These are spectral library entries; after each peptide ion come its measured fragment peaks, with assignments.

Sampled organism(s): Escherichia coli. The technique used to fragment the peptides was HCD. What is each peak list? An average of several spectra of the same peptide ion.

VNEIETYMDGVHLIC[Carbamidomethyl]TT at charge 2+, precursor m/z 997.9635
101.071 6
102.055 9 y(1)-H2O
110.071 37 Imm-H
120.081 17
129.102 16
130.086 6
136.076 26 Imm-Y
147.113 11
169.097 13
171.076 6
175.119 16
183.149 6
186.123 10 a(2)
197.092 18 b(2)-NH3
197.128 14
199.180 6 internal LI-CO
201.123 7
213.087 7 internal ET-H2O
214.118 90 b(2)
215.139 19
216.098 11 internal NE-CO
223.155 13 internal HL-CO
226.082 11 internal NE-H2O
227.175 6 internal LI
231.096 7 internal ET
234.091 6 internal C[Carbamidomethyl]T-CO
244.093 54 internal NE
251.150 21 internal HL
262.086 14 internal C[Carbamidomethyl]T
294.155 12 internal GVH
298.139 6
312.155 6
315.165 9 a(3)
326.134 22 b(3)-NH3
343.161 100 b(3)
346.223 10
357.177 19 internal NEI
364.233 11 internal HLI
375.168 9 internal IC[Carbamidomethyl]T
381.143 10 y(3)
407.240 13 internal GVHL
409.180 9 internal DGVH
411.224 13
456.246 8 b(4)
486.221 7 internal NEIE
522.266 12
540.222 10
625.313 8
653.306 11
703.286 9
744.371 20 y(6)
766.391 7
804.334 10
816.369 9
900.459 8 y(8)
915.365 7
917.424 9
933.375 13
1030.502 8
1047.478 6
1146.528 10 y(10)
1309.589 7 y(11)
1410.635 10 y(12)
1539.685 9 y(13)
Estimated probability: 99%